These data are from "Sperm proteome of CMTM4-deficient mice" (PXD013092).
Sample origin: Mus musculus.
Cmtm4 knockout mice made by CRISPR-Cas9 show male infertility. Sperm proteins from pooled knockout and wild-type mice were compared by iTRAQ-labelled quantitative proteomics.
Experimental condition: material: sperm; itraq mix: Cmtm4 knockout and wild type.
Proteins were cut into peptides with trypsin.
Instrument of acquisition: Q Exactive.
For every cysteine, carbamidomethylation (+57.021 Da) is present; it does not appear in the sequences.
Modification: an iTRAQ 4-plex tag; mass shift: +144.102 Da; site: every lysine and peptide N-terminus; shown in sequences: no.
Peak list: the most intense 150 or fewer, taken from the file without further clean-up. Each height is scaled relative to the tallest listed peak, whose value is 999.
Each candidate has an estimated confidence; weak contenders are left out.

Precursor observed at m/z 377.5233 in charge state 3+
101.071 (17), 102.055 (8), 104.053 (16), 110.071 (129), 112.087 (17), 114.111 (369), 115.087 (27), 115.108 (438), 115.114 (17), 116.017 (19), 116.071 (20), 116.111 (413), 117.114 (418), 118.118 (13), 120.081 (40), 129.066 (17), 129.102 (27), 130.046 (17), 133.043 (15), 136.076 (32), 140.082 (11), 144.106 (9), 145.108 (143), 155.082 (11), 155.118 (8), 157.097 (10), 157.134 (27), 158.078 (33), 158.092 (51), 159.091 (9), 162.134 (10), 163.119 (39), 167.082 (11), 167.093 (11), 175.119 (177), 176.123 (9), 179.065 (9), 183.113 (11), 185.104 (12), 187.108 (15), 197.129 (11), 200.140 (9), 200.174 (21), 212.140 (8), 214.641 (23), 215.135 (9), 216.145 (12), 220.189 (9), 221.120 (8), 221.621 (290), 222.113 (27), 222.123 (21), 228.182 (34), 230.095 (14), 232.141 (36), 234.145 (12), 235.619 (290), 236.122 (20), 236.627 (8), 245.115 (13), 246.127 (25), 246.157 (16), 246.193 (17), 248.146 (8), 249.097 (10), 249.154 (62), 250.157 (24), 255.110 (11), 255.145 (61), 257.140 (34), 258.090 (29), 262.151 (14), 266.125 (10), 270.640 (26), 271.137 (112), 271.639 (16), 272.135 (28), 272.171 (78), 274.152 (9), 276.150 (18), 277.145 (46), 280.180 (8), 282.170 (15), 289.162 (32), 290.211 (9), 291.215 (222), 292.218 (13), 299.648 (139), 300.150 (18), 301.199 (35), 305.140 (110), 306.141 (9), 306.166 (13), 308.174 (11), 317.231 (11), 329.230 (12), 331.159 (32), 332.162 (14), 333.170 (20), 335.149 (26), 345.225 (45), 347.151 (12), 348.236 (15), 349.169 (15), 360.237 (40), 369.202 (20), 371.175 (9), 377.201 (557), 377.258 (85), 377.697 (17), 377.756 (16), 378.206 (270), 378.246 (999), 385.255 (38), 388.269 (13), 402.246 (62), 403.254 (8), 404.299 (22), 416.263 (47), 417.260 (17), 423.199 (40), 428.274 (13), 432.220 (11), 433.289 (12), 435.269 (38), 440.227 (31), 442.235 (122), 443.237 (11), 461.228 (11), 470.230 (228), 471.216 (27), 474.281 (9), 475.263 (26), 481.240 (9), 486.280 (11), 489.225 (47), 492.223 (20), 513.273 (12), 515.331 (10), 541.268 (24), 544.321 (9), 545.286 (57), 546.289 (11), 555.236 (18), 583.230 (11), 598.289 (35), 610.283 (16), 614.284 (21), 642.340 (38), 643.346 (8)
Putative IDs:
* CPSPCLPR | 0.99
Mods: only the fixed ones
Chemical formula: C44[13C]3H79N14[15N]O13S2
Mass error: -1.2 ppm
Cleavages seen: 6 of 7
Neutral mass: 1129.548 Da
Fragment ions:
imm R-NH3: 112.087
reporter ion: 114.111
reporter ion: 115.108
reporter ion: 115.114
reporter ion: 116.111
reporter ion: 117.114
reporter ion isotope: 118.118
imm C(cam): 133.043
intact tag: 145.108
y1-NH3: 158.092
y1: 175.119
y1 isotope: 176.123
y2-NH3: 255.145
y2: 272.171
a1: 277.145
b1: 305.140
b1 isotope: 306.141
y3: 385.255
a3: 461.228
b3-H2O: 471.216
b3: 489.225
y4: 545.286
y4 isotope: 546.289
y5: 642.340
y5 isotope: 643.346